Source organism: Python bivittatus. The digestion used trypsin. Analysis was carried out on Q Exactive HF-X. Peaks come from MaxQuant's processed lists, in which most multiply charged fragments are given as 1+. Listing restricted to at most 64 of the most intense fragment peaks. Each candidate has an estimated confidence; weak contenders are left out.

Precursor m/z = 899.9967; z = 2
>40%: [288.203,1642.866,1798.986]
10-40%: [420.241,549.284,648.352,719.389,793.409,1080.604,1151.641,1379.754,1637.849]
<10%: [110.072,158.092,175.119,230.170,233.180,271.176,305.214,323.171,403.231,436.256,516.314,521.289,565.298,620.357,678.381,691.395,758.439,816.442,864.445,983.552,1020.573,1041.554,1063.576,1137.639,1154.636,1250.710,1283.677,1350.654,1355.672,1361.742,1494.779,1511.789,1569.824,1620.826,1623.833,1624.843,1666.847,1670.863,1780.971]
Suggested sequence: [TMTpro]-DEVAPPQLELDIR
Assignment confidence: very strong, 99%
Formula: C73[13C]7H132N18[15N]2O26
Theoretical neutral mass: 1797.9797 Da
Precursor error: -0.5 ppm
Backbone bonds with an ion: 11 of 12
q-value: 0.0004
Protein match: Titin (TTN, A0A9F5I8Y1)
Residues the ladder does not order: P6-Q7
Annotated peaks: y1-NH3 (158.092) | y1 (175.119) | y2-NH3 (271.176) | y2 (288.203) | cleaved tag (305.214) | int(PPQ) (323.171) | y3 (403.231) | b1 (420.241) | int(PPQL) (436.256) | y4 (516.314) | a2 (521.289) | b2 (549.284) | int(PPQLE) (565.298) | a3 (620.357) | b3 (648.352) | int(PPQLEL) (678.381) | a4 (691.395) | b4 (719.389) | y6 (758.439) | b5 (816.442) | y8 (983.552) | b7 (1041.554) | y9-NH3 (1063.576) | y9 (1080.604) | y10 (1151.641) | b8 (1154.636) | y11 (1250.710) | b9 (1283.677) | y12-H2O (1361.742) | y12 (1379.754) | b11 (1511.789) | precursor (1798.986)